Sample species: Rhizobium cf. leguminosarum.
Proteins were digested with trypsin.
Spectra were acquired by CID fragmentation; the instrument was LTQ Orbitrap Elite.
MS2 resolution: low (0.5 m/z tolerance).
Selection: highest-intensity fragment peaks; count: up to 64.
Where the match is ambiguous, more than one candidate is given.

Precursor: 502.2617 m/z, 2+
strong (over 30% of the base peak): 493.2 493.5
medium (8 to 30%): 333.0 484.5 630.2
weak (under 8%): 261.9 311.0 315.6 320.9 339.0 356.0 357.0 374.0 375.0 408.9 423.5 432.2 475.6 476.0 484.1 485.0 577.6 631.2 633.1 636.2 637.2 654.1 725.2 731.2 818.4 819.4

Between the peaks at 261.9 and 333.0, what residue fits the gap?
Gap: 71.1 | Match: alanine (A) | Residue mass: 71.0

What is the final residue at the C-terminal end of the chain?
Arginine, R.

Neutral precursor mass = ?
The calculation (m/z − 1.00728) × 2 returns 1002.509 Da.

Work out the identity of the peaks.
[(261.9, "y_2"), (315.6, "y_6(2+)"), (333.0, "y_3"), (357.0, "b_4-NH3"), (374.0, "b_4"), (493.2, "precursor-H2O(2+)"), (630.2, "y_6"), (631.2, "y_6 13C"), (654.1, "b_7-NH3")]

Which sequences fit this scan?
1. QGSTPTVASR, 99%

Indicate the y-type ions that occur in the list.
y2, y3 and y6.